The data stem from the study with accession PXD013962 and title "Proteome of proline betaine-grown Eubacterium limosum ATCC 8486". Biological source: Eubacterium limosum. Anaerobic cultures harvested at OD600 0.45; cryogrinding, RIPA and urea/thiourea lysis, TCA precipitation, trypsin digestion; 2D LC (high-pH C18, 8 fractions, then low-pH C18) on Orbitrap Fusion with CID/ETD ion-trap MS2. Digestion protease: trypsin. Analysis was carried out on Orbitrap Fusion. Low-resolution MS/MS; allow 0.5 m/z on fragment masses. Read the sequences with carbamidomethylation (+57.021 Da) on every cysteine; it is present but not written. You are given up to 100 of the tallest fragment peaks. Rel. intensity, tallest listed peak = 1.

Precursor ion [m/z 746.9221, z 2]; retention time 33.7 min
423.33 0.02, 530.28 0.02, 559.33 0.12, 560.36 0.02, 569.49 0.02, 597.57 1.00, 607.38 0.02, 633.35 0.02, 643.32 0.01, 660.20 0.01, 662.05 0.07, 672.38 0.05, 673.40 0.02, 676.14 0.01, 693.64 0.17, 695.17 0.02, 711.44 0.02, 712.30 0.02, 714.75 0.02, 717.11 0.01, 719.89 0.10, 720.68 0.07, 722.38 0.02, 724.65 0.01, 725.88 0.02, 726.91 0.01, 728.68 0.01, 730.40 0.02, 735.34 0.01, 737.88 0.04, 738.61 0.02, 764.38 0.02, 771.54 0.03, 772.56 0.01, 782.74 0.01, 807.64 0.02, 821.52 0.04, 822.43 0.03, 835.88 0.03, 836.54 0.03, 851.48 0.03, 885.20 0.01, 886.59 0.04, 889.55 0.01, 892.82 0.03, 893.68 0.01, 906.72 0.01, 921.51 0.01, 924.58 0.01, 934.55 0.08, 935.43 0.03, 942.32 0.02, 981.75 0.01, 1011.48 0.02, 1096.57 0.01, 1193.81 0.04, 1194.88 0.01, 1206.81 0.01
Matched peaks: 559.33 y5, 672.38 y6, 771.54 y7, 886.59 y8, 1193.81 y11, 597.57 y11++, 662.05 y12++, 821.52 b8, 934.55 b9, 560.36 y5 13C, 673.40 y6 13C, 772.56 y7 13C, 822.43 b8 13C, 935.43 b9 13C, 1194.88 y11 13C
Potential peptides: {"GIEPPIDVLPSLSR": "99%"}
Modifications: none | Molecular formula: C67H113N17O21 | Theoretical neutral mass: 1491.8297 Da | Mass error: -0.0 ppm | Explained intensity: 61% | Backbone bonds with an ion: 6 of 13 | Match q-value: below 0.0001 | Observed mass: 1491.830 Da